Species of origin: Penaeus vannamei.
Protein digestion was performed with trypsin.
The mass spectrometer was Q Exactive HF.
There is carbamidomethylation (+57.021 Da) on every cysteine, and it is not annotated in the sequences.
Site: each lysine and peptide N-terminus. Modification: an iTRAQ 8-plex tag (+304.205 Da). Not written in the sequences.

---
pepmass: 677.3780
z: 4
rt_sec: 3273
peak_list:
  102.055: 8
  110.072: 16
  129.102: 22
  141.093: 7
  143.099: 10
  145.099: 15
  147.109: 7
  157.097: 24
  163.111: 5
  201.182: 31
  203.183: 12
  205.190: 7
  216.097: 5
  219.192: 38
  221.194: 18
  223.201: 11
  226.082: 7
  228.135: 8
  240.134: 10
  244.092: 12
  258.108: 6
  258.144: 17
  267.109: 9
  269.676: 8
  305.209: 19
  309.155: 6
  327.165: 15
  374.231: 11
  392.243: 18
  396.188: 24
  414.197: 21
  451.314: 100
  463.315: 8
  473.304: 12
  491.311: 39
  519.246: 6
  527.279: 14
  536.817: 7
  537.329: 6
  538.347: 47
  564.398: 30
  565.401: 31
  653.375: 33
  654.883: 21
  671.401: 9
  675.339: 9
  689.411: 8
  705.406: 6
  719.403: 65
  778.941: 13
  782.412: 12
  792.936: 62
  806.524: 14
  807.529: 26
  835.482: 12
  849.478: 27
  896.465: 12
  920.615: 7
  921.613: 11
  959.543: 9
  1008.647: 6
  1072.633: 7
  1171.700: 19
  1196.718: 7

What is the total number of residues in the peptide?
Its length is 19 residues.

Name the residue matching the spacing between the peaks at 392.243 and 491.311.
The difference is 99.068, which corresponds to valine (V), residue mass 99.068.

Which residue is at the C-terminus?
It is lysine (K).

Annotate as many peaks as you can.
y1 +K (451.314); y2 +S (538.347); y2(2+) (269.676); y3 +D (653.375); y4 +E (782.412); y5 +N (896.465); b1 +S (392.243); b2 +V (491.311); b4 +PT (689.411); b7 +VGN (959.543); b8 +L (1072.633); b9 +V (1171.700); b10(2+) +H (654.883); b11(2+) +E (719.403); b12(2+) +F (792.936); b13(2+) +I (849.478); b2-H2O (473.304); b4-H2O (671.401); a2 (463.315); int(VG-CO) (129.102); int(VG) (157.097); int(NE-CO) (216.097); int(NE-H2O) (226.082); int(NL) (228.135); int(TVG-H2O) (240.134); int(NE) (244.092); int(TVG) (258.144); int(HE) (267.109); immonium E (102.055); immonium H (110.072); tag ion (305.209)

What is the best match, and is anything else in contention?
SVPTVGNLVHEFIINEDSK - 99%